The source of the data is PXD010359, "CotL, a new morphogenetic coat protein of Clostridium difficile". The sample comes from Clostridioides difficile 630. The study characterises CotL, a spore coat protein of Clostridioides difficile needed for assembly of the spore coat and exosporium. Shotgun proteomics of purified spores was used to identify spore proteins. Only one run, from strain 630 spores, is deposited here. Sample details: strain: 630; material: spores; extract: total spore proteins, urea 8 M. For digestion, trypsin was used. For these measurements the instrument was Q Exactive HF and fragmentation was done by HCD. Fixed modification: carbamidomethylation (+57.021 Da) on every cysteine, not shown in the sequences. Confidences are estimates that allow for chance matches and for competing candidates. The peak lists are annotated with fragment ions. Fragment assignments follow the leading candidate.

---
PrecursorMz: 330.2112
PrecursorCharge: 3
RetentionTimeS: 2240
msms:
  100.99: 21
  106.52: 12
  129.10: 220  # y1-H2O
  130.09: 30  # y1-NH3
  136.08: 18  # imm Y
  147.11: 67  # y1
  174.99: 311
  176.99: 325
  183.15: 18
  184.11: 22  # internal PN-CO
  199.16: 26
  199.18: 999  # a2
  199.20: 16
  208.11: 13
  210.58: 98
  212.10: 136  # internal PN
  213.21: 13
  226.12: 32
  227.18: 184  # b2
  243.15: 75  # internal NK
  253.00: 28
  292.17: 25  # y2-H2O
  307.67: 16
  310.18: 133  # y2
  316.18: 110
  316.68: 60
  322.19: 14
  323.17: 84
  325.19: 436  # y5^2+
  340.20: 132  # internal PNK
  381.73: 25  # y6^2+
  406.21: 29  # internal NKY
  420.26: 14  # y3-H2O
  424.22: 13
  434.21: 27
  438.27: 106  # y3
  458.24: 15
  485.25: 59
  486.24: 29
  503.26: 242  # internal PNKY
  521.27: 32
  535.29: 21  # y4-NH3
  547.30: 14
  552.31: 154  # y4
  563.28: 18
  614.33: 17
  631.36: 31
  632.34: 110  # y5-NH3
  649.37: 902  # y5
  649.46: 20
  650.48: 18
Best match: LLIPNKYK
Confidence: 0.99
Modifications: none; Elemental formula: C48H81N11O11; Calculated mass: 987.6117 Da; Error: +0.1 ppm; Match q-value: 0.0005; Protein's organism: Clostridioides difficile; Measured neutral mass: 987.612 Da